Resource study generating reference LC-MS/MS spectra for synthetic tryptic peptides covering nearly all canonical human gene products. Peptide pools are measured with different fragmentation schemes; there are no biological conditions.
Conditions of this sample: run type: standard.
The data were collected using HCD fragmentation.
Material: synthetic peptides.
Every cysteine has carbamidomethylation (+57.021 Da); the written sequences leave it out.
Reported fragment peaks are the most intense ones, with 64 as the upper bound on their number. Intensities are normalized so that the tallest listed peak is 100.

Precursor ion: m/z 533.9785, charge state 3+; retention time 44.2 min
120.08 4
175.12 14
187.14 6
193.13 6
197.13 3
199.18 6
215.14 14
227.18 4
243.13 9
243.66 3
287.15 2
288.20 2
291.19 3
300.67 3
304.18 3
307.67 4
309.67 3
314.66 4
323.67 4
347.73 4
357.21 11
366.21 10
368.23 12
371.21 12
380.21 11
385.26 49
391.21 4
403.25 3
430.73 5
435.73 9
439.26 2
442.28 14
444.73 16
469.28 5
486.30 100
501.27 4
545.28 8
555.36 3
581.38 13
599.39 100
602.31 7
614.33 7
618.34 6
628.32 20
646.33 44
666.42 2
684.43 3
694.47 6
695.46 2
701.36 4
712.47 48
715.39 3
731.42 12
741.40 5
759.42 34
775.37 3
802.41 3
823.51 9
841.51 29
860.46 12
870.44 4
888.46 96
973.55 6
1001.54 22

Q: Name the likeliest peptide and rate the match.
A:
1. FRSPGTLEILTPLR (prob. 0.99)

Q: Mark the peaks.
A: imm(F) (120.08); y1 (175.12); TL-CO internal (187.14); y3^2 (193.13); TL-H2O internal (197.13); IL-CO internal (199.18); TL internal (215.14); IL internal (227.18); LE internal (243.13); y4^2 (243.66); b2-NH3 (287.15); y2 (288.20); y5-H2O^2 (291.19); b2 (304.18); b6-H2O^2 (314.66); b6^2 (323.67); y6-H2O^2 (347.73); y3-NH3 (368.23); b7-H2O^2 (371.21); b7^2 (380.21); y3 (385.26); b3 (391.21); b8-H2O^2 (435.73); b8^2 (444.73); y4-NH3 (469.28); y4 (486.30); b9^2 (501.27); b5 (545.28); y5-H2O (581.38); y5 (599.39); a6 (618.34); b6-H2O (628.32); b6 (646.33); y6-H2O (694.47); y6 (712.47); a7 (731.42); b7-H2O (741.40); b7 (759.42); y7-H2O (823.51); y7 (841.51); a8 (860.46); b8-H2O (870.44); b8 (888.46); a9 (973.55); b9 (1001.54)
Likely interfering peptide: KLDLLTITSPDNLR [z=3] - y5 (614.33); b6 (684.43); y6 (701.36); y7 (802.41)